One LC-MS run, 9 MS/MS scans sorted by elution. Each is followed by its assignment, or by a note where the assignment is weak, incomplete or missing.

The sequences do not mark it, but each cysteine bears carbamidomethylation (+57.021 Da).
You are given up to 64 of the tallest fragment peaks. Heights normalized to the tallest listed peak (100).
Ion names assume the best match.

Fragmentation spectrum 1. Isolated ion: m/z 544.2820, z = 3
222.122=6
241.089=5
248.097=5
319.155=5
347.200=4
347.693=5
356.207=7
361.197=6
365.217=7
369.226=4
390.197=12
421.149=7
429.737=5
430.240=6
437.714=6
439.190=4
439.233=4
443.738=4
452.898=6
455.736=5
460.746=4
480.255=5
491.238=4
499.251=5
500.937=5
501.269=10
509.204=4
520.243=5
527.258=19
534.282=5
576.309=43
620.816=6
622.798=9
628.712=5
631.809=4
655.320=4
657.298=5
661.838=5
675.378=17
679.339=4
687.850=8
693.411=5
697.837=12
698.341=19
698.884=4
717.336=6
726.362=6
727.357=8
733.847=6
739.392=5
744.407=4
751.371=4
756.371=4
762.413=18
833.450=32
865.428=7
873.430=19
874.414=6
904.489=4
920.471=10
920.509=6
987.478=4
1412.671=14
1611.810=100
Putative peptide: unassigned

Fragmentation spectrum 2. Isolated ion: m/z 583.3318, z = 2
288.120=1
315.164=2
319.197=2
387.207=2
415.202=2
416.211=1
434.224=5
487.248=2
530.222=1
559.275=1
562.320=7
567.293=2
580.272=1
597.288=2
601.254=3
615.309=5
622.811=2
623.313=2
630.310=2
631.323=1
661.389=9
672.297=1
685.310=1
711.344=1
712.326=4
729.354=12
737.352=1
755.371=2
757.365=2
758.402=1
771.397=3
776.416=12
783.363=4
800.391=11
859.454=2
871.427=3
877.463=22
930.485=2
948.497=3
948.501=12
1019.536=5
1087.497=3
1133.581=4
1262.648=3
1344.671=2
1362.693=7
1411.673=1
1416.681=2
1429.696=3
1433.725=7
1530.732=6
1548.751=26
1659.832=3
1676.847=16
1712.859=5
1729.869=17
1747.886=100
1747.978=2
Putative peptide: unknown
A peptide near this m/z would explain some peaks: AKDATQNAATDVKDATK (3+, m/z 583.30): 315.164 b3+, 319.197 y3+, 434.224 y4+, 487.248 b5+, 562.320 y5+, 615.309 b6+, 661.389 y6+, 729.354 b7+, 776.416 y7+, 800.391 b8+, 871.427 b9+, 877.463 y8+, 948.501 y9+, 1019.536 y10+, 1087.497 b11+, 1133.581 y11+, 1362.693 y13+, 1429.696 b14+, 1433.725 y14+, 1548.751 y15+, 1676.847 y16+

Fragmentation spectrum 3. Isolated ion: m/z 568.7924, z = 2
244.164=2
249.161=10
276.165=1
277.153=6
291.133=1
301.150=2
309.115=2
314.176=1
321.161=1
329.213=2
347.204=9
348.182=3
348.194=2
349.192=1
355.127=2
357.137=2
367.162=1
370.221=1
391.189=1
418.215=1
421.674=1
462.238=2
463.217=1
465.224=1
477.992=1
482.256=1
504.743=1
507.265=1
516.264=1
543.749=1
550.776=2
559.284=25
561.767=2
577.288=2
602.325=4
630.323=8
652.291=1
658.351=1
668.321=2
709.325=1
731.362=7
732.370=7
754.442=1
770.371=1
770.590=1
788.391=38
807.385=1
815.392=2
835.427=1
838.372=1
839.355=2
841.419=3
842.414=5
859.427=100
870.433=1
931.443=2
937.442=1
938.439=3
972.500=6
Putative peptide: none found
A peptide near this m/z would explain some peaks: YIAGTAPDATR (2+, m/z 568.29): 276.165 y2+, 277.153 b2+, 347.204 y3+, 348.194 b3+, 559.284 y5+, 630.323 y6+, 788.391 y8+, 859.427 y9+

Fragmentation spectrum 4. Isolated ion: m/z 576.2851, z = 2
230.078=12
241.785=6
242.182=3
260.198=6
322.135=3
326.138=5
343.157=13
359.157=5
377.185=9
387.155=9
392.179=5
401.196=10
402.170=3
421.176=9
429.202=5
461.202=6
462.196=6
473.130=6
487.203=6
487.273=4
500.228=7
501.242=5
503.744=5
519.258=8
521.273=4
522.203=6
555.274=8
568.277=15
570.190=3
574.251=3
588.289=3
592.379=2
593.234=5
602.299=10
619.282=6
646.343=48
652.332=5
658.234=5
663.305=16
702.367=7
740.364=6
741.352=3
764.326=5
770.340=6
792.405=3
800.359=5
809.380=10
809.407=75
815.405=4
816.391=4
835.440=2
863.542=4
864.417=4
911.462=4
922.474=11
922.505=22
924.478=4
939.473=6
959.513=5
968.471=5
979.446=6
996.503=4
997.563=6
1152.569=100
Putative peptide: no reliable match

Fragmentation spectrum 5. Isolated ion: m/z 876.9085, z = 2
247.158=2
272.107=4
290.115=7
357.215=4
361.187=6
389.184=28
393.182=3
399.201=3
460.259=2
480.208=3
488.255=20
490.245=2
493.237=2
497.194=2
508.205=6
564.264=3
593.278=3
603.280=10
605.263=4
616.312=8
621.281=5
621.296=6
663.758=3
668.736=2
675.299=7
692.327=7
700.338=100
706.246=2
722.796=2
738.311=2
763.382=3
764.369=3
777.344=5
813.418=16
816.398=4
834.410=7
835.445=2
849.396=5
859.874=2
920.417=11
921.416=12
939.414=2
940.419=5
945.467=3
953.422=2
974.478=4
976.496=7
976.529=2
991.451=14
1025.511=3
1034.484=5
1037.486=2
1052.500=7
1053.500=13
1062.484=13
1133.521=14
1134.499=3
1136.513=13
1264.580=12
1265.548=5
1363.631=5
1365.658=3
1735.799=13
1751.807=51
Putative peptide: not identified

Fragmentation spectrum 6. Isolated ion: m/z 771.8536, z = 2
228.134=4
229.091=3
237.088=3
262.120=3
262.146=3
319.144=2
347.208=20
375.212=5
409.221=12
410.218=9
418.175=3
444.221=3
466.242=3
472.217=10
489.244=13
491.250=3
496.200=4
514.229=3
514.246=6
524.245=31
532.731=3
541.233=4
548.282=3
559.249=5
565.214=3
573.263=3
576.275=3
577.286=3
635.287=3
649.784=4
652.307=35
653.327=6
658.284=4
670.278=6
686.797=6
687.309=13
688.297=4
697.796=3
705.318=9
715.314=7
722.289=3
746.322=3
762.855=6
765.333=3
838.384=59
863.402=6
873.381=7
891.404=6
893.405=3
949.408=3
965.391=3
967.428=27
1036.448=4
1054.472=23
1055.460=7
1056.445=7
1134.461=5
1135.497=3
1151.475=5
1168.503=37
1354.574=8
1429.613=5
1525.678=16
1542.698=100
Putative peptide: unidentified

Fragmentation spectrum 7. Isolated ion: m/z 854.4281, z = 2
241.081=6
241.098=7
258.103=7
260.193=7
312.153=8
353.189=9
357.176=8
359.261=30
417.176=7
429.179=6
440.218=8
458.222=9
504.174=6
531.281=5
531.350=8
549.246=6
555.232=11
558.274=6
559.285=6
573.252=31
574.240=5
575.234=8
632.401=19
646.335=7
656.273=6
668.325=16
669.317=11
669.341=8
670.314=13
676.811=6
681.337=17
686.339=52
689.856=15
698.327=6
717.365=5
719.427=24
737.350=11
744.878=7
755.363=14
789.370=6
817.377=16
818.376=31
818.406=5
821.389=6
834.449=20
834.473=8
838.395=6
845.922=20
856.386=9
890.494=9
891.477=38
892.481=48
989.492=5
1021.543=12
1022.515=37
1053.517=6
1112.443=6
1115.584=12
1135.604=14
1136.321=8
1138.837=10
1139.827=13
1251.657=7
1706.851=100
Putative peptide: none found
A peptide near this m/z would explain some peaks: SLEQDLMGNSTTAVIK (2+, m/z 853.93): 458.222 b4+, 531.350 y5+, 573.252 b5+, 632.401 y6+, 686.339 b6+, 719.427 y7+, 817.377 b7+, 890.494 y9+

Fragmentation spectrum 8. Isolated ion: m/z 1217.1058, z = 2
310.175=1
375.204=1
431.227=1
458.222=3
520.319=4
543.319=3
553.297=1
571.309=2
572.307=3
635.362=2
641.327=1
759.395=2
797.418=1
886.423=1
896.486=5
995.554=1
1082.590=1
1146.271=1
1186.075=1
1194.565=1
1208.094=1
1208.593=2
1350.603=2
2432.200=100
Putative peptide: unidentified
A peptide near this m/z would explain some peaks: LGSEAISTYENGQSVVYNPLYK (2+, m/z 1216.60): 310.175 y2+, 458.222 b5+, 571.309 b6+, 797.418 y6+, 896.486 y7+, 995.554 y8+, 1082.590 y9+

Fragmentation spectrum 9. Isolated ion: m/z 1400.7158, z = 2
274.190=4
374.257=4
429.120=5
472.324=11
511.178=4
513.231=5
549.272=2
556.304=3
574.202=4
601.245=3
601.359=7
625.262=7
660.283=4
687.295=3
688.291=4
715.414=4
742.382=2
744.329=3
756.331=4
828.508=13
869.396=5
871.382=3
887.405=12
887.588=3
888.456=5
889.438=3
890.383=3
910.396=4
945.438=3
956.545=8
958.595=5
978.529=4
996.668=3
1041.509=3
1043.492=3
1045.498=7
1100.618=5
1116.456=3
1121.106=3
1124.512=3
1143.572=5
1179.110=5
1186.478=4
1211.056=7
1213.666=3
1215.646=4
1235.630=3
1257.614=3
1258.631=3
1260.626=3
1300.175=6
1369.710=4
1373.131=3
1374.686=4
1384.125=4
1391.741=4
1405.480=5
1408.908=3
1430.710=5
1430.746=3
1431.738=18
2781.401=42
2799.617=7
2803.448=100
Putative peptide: no peptide assigned

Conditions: The sample is from Flavobacterium johnsoniae. Peptides were produced with trypsin as the protease. Tandem mass spectra were obtained on timsTOF Pro.